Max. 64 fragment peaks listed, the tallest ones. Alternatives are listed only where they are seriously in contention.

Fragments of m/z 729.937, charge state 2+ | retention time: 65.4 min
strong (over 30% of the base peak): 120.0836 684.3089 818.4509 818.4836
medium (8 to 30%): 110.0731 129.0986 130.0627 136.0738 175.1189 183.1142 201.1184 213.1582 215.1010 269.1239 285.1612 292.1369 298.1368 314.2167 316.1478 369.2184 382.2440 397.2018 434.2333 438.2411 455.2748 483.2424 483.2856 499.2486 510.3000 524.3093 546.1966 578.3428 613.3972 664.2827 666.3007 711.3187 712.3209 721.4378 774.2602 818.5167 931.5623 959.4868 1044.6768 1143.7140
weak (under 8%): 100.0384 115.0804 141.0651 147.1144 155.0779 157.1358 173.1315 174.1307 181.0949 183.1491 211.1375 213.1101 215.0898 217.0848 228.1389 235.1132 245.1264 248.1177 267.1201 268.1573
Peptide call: VDTVLLPLGIFGSK [0.99]
Modifications: none | Elemental formula: C69H115N15O19 | Backbone bonds with an ion: 7 of 13 | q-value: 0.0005 | Protein: FAS1 domain-containing protein (F8388_009659, A0A7J6E8A0) | Residues: 221-234 | Species: Cannabis sativa | Precursor neutral mass: 1457.859 Da | Order taken from the database: V1-D2, V4-L5, L8-I10, F11-S13
Annotated peaks:
147.11 y1
438.24 y4
721.44 y7
818.48 y8
931.56 y9
1143.71 y11
215.10 b2
316.15 b3
298.14 b3-18
397.20 b4-18
510.30 b5-18
120.08 imm F

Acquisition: The sample is from Cannabis sativa. Proteins were proteolysed with trypsin. Precursors were fragmented using CID; instrument: TripleTOF 6600.